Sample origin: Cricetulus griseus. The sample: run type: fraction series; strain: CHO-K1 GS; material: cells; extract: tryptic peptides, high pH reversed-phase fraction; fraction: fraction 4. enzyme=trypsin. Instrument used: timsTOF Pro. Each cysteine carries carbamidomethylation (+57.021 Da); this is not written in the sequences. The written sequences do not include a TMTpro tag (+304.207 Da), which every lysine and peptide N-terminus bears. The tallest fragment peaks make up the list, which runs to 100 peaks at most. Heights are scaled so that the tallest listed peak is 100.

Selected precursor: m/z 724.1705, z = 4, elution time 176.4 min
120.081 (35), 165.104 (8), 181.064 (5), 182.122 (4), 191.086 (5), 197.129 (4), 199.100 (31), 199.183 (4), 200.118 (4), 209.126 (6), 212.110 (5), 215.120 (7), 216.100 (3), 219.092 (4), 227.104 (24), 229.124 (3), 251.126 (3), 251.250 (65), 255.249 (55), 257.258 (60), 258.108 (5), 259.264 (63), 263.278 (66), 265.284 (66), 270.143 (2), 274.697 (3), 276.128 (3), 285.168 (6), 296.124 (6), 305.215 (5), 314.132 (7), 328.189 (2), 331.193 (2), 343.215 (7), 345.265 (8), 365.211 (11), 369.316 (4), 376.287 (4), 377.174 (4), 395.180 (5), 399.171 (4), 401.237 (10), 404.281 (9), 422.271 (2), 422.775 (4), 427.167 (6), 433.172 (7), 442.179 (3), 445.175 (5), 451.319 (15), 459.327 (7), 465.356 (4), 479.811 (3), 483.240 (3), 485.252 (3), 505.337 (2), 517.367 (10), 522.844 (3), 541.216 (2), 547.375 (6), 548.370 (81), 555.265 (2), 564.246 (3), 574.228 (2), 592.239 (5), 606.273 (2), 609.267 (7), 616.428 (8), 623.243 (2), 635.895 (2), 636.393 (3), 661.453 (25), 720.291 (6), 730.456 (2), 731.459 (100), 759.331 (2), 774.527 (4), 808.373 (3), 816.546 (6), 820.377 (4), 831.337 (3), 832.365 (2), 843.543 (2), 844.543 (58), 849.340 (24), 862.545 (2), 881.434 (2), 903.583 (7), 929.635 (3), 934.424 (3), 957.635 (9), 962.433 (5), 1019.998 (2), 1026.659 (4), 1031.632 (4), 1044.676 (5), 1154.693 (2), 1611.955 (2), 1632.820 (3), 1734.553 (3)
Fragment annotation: b4 731.46 | y2 548.37 | b5 844.54 | immonium F 120.08 | y3 661.45 | y1 451.32 | b2 517.37 | b1 404.28 | b6 957.64 | b3 616.43 | internal-PES 314.13 | y5 903.58 | internal-PES-H2O 296.12 | a5 816.55 | b7 1044.68 | internal-PESM 445.18 | whole tag 305.22 | internal-PESMF 592.24 | a1 376.29 | y4 774.53 | y6 1031.63 | b7-H2O 1026.66 | a6 929.64 | b8-H2O 1154.69
ID: VLVDILSQVPESMFQEILPK (0.99)
Modified residues: only the fixed ones | Formula: C121[13C]14H223N25[15N]4O37S | Calculated mass: 2892.6531 Da | Error: -0.1 ppm | Share of listed intensity explained: 37% | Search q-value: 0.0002 | From protein: Myb-binding protein 1A isoform X3 (Mybbp1a, A0A9J7GDD4) | Position in protein: 178-197 | Organism: Cricetulus griseus | Measured neutral mass: 2892.653 Da | Stretches of unproven order: Q8-F14